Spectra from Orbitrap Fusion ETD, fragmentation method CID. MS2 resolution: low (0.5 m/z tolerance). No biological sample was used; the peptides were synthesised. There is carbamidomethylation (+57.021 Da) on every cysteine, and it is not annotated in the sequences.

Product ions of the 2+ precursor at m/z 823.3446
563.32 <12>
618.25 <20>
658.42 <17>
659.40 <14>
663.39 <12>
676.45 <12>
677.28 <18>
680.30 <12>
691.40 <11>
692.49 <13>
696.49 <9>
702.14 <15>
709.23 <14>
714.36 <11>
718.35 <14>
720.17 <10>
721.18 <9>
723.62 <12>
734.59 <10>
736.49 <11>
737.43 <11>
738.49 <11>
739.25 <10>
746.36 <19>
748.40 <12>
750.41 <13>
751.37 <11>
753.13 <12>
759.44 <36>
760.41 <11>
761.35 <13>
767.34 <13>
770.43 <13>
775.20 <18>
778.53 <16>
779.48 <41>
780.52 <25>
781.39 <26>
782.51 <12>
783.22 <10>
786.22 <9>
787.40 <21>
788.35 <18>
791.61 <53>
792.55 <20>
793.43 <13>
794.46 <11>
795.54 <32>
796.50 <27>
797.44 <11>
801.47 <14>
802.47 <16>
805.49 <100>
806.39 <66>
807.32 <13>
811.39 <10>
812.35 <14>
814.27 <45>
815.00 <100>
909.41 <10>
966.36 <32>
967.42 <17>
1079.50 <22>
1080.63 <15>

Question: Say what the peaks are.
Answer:
618.25,y6
781.39,y7 +Y
909.41,y8 +Q
966.36,y9 +G
1079.50,y10 +L
680.30,b6
663.39,b6-NH3
814.27,p-H2O²⁺
782.51,y7 13C
967.42,y9 13C
1080.63,y10 13C

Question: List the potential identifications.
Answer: YMNSALGQYSSAGHC
Confidence: 99%

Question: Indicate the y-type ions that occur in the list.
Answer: y6, y7, y8, y9 and y10.